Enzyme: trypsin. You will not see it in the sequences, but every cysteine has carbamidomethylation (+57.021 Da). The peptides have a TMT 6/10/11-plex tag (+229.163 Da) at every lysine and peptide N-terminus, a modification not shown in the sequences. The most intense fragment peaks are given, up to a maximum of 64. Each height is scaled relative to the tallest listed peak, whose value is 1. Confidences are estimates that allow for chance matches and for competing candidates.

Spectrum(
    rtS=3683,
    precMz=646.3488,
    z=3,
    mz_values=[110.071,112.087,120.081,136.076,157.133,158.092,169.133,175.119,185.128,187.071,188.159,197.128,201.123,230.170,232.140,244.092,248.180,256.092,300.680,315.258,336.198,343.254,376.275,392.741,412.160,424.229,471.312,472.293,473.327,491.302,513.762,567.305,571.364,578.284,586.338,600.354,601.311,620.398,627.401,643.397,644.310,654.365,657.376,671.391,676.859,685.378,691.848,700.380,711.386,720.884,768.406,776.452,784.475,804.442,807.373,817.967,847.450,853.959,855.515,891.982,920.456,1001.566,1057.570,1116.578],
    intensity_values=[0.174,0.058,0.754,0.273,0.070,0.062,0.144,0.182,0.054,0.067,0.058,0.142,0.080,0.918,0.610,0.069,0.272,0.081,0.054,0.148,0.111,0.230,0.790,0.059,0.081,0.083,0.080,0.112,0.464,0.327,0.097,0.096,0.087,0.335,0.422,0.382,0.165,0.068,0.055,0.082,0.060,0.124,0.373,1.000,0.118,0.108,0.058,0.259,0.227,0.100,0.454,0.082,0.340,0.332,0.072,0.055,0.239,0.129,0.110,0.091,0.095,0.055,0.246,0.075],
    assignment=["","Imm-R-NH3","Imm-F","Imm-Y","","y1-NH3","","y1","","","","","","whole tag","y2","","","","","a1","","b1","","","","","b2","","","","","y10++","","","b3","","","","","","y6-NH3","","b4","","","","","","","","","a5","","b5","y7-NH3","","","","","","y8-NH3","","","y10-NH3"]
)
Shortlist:
* LQDAFPVLYTGRDGR: 90%
Elemental formula: C84[13C]4H138N23[15N]O25; Calculated monoisotopic mass: 1936.0370 Da; Bonds covered: 7 of 14; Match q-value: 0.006; Residues whose order the peaks leave open: P6-D13